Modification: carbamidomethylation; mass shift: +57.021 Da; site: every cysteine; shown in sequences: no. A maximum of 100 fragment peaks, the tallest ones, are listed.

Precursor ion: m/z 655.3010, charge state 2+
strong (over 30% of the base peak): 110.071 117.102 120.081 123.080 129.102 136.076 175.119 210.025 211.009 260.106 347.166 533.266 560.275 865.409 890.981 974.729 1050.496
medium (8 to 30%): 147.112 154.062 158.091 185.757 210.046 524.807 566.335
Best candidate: VCGQGFQSVGDR
Reliability: high, 90%
Molecular formula: C53H84N18O19S
Theoretical neutral mass: 1308.5881 Da
Precursor mass error: -0.5 ppm
Source protein: Phosphoribosylformylglycinamidine synthase subunit PurL (purL, Q55041)
Protein's organism: Synechococcus elongatus
Stretches of unproven order: V1-C2, G3-Q4, G5-Q7, S8-V9, G10-D11
Assigned peaks: y(1) (175.119), y(3) (347.166), y(5) (533.266), y(8) (865.409), y(10) (1050.496), b(2) (260.106), y(1)-NH3 (158.091), immonium F (120.081)

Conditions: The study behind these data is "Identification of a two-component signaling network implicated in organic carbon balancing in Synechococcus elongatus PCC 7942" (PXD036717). The sample analysed here came from Synechococcus elongatus PCC 7942 = FACHB-805. Sample details: strain: PCC 7942; material: cells; genotype: sucrose export strain (CscB-SPS); extract: streptavidin-enriched biotinylated proteins; comparison: ManS-APEX2 bait versus parent strain without fusion. Proteolysis: trypsin. Instrument = Q Exactive. The peak lists were processed by MaxQuant, which moves fragments of known charge to their 1+ m/z.